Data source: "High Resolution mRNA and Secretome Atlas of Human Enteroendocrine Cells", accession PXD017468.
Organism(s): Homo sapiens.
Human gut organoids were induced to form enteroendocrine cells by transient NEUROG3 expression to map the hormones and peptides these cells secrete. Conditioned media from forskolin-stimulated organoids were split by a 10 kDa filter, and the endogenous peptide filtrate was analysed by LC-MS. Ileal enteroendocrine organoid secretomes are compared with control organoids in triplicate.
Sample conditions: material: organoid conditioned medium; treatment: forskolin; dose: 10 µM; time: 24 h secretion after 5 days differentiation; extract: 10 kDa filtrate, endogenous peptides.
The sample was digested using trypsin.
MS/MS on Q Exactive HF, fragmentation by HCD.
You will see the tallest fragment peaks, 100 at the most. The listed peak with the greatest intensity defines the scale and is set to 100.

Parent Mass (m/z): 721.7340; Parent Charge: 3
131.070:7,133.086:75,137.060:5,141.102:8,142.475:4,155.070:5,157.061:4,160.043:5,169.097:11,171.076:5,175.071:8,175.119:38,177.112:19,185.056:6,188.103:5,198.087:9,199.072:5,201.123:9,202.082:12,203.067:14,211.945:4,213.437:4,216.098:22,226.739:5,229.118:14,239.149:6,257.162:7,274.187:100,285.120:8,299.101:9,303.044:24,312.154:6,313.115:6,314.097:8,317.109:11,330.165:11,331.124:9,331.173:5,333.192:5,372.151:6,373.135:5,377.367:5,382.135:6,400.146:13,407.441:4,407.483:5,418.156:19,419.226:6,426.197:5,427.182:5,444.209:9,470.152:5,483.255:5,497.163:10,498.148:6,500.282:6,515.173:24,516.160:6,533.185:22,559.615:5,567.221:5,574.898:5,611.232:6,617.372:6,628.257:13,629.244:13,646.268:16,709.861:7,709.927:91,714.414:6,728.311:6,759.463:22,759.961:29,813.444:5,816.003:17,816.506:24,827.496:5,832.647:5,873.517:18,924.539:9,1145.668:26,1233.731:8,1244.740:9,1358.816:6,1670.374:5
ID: DSNTDLVPAPAVRILTPEVR (high)
Modifications: none
Molecular formula: C94H159N27O31
Monoisotopic mass: 2162.1695 Da
Error: +4.9 ppm
Explained intensity: 66%
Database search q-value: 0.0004
From protein: Growth/differentiation factor 15 (GDF15, Q99988)
Residues: 75-94
Measured neutral mass: 2162.180 Da
Peaks accounted for: y1 175.119; y2 274.187; y4 500.282; y6 714.414; y7 827.496; y13^2+ 709.927; y14^2+ 759.463; y15^2+ 816.003; y16^2+ 873.517; b2 203.067; b3 317.109; b4 418.156; b5 533.185; b6 646.268; y2-17 257.162; y4-17 483.255; y11-17 1233.731; y11-17^2+ 617.372; b2-18 185.056; b3-18 299.101; b4-18 400.146; b5-18 515.173; b5-17 516.160; b6-18 628.257; b6-17 629.244; b7-17 728.311; a2 175.071; int PA-28 141.102; int PA 169.097; int NT-28 188.103; int NT-18 198.087; int DL-28 201.123; int SN 202.082; int NT 216.098; int DL 229.118; int TDL-18 312.154; int NTD-18 313.115; int TDL 330.165; int NTD 331.124; int NTDL 444.209; y14^2+ 13C 759.961; y15^2+ 13C 816.506